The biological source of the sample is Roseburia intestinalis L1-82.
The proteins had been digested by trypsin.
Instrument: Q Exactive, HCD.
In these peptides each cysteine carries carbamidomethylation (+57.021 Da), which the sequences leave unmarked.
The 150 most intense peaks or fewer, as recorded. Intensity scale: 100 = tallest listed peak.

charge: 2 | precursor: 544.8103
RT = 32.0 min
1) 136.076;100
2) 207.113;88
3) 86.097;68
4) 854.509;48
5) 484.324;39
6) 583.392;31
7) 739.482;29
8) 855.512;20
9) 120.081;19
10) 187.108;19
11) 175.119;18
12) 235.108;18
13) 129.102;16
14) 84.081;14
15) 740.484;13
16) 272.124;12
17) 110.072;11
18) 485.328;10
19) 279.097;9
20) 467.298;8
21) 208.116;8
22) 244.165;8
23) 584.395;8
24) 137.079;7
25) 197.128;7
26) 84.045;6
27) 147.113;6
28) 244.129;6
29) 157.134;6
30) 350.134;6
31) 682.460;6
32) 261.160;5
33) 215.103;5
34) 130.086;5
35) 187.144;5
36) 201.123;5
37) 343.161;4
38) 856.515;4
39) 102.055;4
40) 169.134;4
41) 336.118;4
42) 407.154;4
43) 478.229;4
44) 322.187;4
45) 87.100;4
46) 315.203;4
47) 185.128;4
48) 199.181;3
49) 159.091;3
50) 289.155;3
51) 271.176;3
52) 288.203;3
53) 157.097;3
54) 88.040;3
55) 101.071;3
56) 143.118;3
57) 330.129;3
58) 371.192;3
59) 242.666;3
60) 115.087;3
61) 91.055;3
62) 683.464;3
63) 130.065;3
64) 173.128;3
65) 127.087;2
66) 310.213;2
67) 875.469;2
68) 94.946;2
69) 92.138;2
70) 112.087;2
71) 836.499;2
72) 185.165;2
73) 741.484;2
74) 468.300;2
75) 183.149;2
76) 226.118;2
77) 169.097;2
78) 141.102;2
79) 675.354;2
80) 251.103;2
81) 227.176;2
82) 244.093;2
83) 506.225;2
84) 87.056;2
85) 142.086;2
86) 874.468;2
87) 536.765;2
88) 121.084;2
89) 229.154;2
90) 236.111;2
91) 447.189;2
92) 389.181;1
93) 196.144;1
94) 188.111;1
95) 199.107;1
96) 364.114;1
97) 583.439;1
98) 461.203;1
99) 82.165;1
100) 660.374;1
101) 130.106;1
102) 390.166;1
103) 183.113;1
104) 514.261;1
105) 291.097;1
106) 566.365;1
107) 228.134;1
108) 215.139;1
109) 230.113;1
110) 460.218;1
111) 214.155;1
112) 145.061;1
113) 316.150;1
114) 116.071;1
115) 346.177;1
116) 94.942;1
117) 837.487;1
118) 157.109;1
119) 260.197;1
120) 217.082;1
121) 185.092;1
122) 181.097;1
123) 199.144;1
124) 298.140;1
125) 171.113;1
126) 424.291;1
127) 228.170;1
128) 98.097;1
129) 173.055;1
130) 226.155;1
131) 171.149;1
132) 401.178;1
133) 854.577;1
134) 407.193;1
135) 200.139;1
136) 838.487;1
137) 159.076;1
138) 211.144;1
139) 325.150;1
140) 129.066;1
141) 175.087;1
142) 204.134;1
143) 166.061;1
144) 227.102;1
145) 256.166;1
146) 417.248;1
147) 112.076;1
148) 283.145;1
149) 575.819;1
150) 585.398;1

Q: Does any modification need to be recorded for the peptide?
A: No.

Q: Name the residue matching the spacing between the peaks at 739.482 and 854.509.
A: Taking the difference yields 115.027, in agreement with aspartate (D), residue mass 115.027.

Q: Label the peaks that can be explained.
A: 86.097 = L/I immonium; 87.100 = L/I immonium isotope; 88.040 = D immonium; 112.087 = R-NH3 immonium; 129.102 = int(GV-CO); 130.106 = int(GV-CO) isotope; 136.076 = Y immonium; 137.079 = Y immonium isotope; 145.061 = int(DG-CO); 157.097 = int(GV); 157.109 = y1-H2O; 169.134 = int(VP-CO); 171.149 = int(VV-CO); 173.055 = int(DG); 175.119 = y1; 197.128 = int(VP); 199.144 = int(VV); 207.113 = a2; 208.116 = a2 isotope; 235.108 = b2; 236.111 = b2 isotope; 251.103 = int(YD-CO); 256.166 = int(GVV); 271.176 = y2-NH3; 272.124 = int(DGV); 279.097 = int(YD); 288.203 = y2; 310.213 = int(PVL); 336.118 = int(YDG); 350.134 = b3; 371.192 = int(DGVV); 407.154 = b4; 467.298 = y4-NH3; 468.300 = y4-NH3 isotope; 478.229 = a5; 484.324 = y4; 485.328 = y4 isotope; 506.225 = b5; 566.365 = y5-NH3; 583.392 = y5; 584.395 = y5 isotope; 585.398 = y5 2nd isotope; 682.460 = y6; 683.464 = y6 isotope; 739.482 = y7; 740.484 = y7 isotope; 741.484 = y7 2nd isotope; 836.499 = y8-H2O; 837.487 = y8-NH3; 838.487 = y8-NH3 isotope; 854.509 = y8; 855.512 = y8 isotope; 856.515 = y8 2nd isotope

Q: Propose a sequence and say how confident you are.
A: AYDGVVPVLR, 99%

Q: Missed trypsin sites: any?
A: It has none.

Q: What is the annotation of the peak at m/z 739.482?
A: Peak at m/z 739.482, assigned y7: the last 7 residues (GVVPVLR), charge 1+.

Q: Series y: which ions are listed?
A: y1, y2, y4, y5, y6, y7 and y8.

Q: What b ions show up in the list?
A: b2, b3, b4 and b5.